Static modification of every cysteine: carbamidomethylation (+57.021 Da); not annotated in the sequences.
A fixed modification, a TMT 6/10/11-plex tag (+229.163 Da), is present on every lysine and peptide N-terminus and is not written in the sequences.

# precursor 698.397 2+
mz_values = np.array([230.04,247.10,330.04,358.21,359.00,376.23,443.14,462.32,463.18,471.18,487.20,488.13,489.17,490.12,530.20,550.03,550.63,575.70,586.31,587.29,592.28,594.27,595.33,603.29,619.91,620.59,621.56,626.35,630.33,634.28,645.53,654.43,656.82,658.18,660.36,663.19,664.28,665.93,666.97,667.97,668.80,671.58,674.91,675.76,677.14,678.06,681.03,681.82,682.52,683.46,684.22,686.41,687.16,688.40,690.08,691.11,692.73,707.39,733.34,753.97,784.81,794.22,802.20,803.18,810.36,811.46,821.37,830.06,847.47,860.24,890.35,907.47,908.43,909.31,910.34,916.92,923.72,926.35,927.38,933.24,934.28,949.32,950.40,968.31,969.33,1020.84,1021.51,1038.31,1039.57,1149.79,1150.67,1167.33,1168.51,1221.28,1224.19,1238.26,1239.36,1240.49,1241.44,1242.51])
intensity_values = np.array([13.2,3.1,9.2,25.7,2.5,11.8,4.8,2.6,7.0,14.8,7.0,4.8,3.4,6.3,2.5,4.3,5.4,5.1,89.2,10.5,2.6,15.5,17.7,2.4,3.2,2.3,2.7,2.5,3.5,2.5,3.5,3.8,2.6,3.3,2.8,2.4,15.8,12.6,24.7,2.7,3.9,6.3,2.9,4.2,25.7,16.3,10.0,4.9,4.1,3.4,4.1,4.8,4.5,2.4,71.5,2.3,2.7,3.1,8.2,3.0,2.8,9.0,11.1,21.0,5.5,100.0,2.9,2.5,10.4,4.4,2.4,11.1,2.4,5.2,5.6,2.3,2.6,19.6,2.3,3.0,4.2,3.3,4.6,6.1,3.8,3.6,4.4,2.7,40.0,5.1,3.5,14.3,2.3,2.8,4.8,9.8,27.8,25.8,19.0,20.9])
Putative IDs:
  QEVTDFAK [high]
Modifications: only the fixed ones
Matched intensity: 17%
Cleavages seen: 5 of 7
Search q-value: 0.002
Protein match: Albumin (Alb, P07724)
Location: 68-75
Taxon: Mus musculus
Observed mass: 1394.779 Da
Specificity: one end was not made by the enzyme
Peak identities: 376.23: y_1+, 594.27: y_3+, 810.36: y_5+, 358.21: b_1+, 487.20: b_2+, 586.31: b_3+, 1021.51: y_7-NH3+, 587.29: b_3+ 13C

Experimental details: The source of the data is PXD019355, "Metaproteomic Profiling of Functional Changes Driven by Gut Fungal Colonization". organism=Mus musculus. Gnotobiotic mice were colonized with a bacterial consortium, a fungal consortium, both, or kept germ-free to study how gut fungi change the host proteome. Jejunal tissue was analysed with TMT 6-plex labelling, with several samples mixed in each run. Experimental condition: material: jejunal tissue. Digestion was done with trypsin. MS instrument: Orbitrap Fusion Lumos | fragmentation: CID. Low-resolution MS/MS; allow 0.5 m/z on fragment masses.